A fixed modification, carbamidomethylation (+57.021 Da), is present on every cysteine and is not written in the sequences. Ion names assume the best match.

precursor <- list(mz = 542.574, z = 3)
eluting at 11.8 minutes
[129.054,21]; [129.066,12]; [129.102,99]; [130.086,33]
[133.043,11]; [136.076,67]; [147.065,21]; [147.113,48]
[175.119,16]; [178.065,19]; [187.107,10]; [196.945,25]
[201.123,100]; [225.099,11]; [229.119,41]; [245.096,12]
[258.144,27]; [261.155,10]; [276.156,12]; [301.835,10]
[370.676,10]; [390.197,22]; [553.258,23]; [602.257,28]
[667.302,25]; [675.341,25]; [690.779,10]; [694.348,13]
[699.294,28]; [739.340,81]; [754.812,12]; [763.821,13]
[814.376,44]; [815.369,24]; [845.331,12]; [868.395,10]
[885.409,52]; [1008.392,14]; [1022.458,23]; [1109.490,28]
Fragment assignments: 147.113 [y1], 276.156 [y2], 390.197 [y3], 553.258 [y4], 667.302 [y5], 814.376 [y6], 885.409 [y7], 1022.458 [y8], 1109.490 [y9], 699.294 [y11^2], 763.821 [y12^2], 229.119 [b2], 129.102 [y1-H2O], 130.086 [y1-NH3], 258.144 [y2-H2O], 868.395 [y7-NH3], 690.779 [y11-NH3^2], 754.812 [y12-H2O^2], 201.123 [a2], 225.099 [int. SH], 133.043 [imm C(cam)], 136.076 [imm Y]
Candidates:
* VECQSHAFNYNEK	99%
Theoretical neutral mass: 1624.6940 Da; Explained intensity: 67%; Cleavages seen: 11 of 12; From protein: Proteasome subunit alpha type (SMACR_01694, A0A8S9A458); Residues: 94-106; Protein's organism: Sordaria macrospora; Neutral mass: 1624.700 Da; Residues whose order the peaks leave open: C3-Q4

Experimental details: This sample is of Sordaria macrospora origin. Conditions of this sample: strain: R19027 (wild type); genotype: wild type; genome: PRJNA391581; material: mycelium; time: 7 days; medium: BMM liquid medium; method: trypsin digestion, pH 8. Protease for the digest: trypsin.